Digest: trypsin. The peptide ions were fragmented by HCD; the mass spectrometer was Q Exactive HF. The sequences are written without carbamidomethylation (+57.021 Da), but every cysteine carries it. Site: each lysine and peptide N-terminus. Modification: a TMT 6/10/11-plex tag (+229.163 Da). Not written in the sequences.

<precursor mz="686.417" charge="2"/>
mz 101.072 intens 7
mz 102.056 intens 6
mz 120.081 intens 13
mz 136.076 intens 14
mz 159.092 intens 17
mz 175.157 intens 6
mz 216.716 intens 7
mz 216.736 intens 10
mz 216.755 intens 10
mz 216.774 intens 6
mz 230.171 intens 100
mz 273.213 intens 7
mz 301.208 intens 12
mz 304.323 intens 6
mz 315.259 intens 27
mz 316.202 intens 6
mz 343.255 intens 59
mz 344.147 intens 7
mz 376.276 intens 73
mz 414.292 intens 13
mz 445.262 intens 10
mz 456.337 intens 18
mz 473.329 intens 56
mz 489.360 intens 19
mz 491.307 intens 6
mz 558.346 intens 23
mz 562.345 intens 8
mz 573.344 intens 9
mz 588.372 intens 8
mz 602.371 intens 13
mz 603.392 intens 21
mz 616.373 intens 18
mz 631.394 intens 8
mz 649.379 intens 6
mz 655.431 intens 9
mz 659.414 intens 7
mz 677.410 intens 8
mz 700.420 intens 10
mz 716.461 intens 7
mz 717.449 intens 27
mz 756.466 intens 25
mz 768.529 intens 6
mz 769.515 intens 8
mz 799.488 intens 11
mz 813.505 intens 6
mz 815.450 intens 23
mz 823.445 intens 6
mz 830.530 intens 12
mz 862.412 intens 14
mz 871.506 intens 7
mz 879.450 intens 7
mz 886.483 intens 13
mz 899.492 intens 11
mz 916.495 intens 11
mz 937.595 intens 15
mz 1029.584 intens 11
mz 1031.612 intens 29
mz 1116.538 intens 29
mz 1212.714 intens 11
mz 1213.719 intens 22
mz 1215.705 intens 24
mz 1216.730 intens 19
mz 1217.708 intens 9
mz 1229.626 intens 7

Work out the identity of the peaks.
376.276: y1
473.329: y2
659.414: y3
756.466: y4
916.495: y5
1029.584: y6
343.255: b1
456.337: b2
616.373: b3
899.492: b5
315.259: a1
588.372: a3
871.506: a5
677.410: p-H2O^2
159.092: Imm-W
230.171: tag ion

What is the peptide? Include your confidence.
- IICPWPK [0.99]